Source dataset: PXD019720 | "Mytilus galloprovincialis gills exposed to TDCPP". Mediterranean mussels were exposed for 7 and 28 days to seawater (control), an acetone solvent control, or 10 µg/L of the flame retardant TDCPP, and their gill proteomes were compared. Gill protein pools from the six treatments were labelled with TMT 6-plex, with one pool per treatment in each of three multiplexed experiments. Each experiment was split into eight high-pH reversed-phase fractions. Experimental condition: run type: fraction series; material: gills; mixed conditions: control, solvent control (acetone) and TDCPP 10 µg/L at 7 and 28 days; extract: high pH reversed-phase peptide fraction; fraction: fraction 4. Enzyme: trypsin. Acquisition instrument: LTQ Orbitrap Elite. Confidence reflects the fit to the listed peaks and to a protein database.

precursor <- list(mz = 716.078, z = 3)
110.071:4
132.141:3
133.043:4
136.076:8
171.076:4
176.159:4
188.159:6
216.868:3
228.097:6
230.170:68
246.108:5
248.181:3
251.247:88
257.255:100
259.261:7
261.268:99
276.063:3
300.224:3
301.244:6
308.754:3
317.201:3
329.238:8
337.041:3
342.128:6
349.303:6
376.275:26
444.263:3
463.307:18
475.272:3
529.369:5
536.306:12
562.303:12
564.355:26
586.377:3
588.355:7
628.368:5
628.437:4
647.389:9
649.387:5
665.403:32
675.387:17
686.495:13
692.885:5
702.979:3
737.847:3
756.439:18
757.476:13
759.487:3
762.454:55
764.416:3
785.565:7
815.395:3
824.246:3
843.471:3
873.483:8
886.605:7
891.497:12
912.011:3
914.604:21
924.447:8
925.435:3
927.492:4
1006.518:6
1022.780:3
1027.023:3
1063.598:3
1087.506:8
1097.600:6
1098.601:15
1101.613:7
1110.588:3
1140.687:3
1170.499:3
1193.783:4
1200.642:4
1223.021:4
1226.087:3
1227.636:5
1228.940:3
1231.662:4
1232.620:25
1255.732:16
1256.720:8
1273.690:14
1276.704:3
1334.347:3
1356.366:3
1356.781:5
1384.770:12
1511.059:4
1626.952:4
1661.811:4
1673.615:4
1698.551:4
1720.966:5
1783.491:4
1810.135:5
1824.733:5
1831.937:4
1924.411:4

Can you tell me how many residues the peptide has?
Residue count: 13.

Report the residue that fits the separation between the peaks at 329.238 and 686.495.
Gap: 357.257 | Match: lysine (K) with a TMT 6/10/11-plex tag | Residue mass: 357.258

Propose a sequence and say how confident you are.
(+229.16)-VK(+229.16)VEPEDEPTTSK(+229.16) (confidence 99%)

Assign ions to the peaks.
230.170 is tag ion; 301.244 is a1; 329.238 is b1; 342.128 is internal PED; 376.275 is y1; 463.307 is y2; 564.355 is y3; 586.377 is internal K(+229.16)VE; 628.368 is b7^2+; 647.389 is y4-H2O; 665.403 is y4; 686.495 is b2; 692.885 is b8^2+; 762.454 is y5; 785.565 is b3; 873.483 is y6-H2O; 886.605 is a4; 891.497 is y6; 914.604 is b4; 1006.518 is y7; 1232.620 is y9; 1255.732 is b7; 1356.781 is a8; 1384.770 is b8